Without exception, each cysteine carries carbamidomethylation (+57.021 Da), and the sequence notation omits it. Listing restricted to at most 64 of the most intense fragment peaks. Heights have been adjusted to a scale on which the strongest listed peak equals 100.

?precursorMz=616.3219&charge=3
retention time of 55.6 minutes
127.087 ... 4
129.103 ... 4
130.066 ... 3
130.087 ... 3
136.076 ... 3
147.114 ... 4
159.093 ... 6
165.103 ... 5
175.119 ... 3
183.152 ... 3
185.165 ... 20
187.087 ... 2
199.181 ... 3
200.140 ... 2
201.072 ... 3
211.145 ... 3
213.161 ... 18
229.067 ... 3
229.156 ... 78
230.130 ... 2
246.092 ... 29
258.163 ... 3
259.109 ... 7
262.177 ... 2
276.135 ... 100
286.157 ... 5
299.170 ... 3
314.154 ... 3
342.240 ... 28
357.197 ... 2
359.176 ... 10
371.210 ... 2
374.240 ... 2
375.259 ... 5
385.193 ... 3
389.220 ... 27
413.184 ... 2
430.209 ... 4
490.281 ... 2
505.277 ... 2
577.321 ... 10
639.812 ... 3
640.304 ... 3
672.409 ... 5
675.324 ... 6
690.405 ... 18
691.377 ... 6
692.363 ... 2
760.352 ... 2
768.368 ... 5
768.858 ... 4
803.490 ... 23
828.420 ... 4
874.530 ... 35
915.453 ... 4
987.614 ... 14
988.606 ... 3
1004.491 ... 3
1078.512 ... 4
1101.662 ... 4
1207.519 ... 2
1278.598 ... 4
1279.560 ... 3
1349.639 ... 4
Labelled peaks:
129.10: y1-H2O
130.09: y1-NH3
136.08: immonium Y
147.11: y1
159.09: immonium W
185.17: a2
213.16: b2
374.24: y3
505.28: y4
639.81: y10++
675.32: y11++
768.37: y12++
828.42: y6
915.45: y7
1078.51: y8
1278.60: y10
1349.64: y11
Candidate sequences: {"VLVWAAEYSHWMNIK": 0.99}
PTMs: none
Formula: C88H127N21O21S
Theoretical neutral mass: 1845.9236 Da
Mass error: +11.0 ppm
Intensity explained: 16%
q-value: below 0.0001
Protein's organism: Homo sapiens
Precursor neutral mass: 1845.944 Da

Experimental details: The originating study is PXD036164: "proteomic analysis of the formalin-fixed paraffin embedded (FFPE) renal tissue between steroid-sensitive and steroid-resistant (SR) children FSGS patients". Sample: Homo sapiens. Sample details: material: kidney biopsy, formalin-fixed paraffin-embedded; clinical group: focal segmental glomerulosclerosis (children). Protein digestion was performed with trypsin. Spectra were recorded on Q Exactive HF using HCD fragmentation.